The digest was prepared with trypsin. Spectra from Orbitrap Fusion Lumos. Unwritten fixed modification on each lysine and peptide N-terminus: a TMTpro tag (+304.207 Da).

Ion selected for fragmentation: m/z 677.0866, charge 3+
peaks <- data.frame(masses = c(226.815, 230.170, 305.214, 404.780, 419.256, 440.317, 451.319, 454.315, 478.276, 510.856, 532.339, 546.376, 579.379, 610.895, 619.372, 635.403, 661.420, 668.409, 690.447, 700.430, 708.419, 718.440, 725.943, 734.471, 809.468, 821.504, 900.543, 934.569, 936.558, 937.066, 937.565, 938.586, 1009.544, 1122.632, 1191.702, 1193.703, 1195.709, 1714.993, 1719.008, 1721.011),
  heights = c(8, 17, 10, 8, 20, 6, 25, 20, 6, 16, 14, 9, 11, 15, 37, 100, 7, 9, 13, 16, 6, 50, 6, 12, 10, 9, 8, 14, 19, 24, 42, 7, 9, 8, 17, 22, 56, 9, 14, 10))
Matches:
1. KAVLAETEQK	0.99
Modified residues: only the fixed ones
Error: -1.0 ppm
Matched intensity: 22%
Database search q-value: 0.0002
Neutral mass: 2028.238 Da
Ion assignments: y1+ 451.319; y2+ 579.379; y3+ 708.419; y4+ 809.468; y6+ 1009.544; y7+ 1122.632; b2++ 404.780; b3++ 454.315; b4++ 510.856; b5++ 546.376; b6++ 610.895; b7++ 661.420; b8++ 725.943; tag ion 305.214
Likely co-fragmented peptide: NLSVPSK (2+), giving b2+ 532.339; b3+ 619.372; y3+ 635.403; b4+ 718.440; y4+ 734.471; y5+ 821.504